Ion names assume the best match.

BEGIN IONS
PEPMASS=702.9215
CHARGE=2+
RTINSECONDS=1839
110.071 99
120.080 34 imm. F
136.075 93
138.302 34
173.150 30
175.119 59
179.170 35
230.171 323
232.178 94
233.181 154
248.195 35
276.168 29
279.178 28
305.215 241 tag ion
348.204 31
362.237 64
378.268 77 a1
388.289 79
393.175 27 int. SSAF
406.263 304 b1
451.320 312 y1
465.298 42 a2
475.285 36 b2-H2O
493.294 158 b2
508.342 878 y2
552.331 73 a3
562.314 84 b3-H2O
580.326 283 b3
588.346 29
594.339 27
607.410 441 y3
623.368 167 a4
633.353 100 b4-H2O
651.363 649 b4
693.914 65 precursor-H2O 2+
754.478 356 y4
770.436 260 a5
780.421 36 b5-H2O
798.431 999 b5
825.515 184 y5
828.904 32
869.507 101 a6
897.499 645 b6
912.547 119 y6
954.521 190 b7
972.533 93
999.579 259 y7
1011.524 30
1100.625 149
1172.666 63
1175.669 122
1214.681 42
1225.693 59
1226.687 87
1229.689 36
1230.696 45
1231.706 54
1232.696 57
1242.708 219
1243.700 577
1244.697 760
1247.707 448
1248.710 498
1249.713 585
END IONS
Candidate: (+304.21)-TSSAFVGK(+304.21), firm
Calculated monoisotopic mass: 1403.8270 Da
Precursor error: +1.1 ppm
Backbone bonds with an ion: 7 of 7
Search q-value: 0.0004
Order not fixed by the main ion series: none

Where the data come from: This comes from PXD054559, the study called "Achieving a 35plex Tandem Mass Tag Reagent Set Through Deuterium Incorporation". This one is from Homo sapiens. Conditions of this sample: material: cells. Digestion enzyme: trypsin. Spectra were acquired by HCD fragmentation.